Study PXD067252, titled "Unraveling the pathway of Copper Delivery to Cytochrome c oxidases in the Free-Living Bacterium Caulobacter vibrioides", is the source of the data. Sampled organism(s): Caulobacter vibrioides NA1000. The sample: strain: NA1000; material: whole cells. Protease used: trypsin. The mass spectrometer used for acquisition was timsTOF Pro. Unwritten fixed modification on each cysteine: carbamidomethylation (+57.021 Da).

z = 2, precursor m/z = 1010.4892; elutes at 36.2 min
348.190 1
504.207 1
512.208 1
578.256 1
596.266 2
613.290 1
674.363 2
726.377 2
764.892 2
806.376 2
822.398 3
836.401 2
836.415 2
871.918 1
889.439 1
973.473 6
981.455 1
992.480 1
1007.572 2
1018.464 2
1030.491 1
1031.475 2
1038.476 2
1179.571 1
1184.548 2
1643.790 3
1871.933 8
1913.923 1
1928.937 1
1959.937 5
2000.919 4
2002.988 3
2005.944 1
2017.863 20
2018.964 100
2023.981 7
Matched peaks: y8 = 836.415, y9 = 973.473, y10 = 1030.491, y16(2+) = 764.892, y17 = 1643.790, y17(2+) = 822.398, b8 = 806.376, b12 = 1184.548
Peptide matches:
- YNVN(deam)GGSIAIGHPFGMTGAR (confidence 0.90)
Modified residues: deamidation on N4; Molecular formula: C88H134N26O27S; Theoretical neutral mass: 2018.9632 Da; Error: +0.3 ppm; Intensity explained: 10%; Bonds covered: 6 of 19; Taxon: Caulobacter vibrioides; Order not shown by the fragments: Y1-V3, G5-I8, A9-I10, P13-R20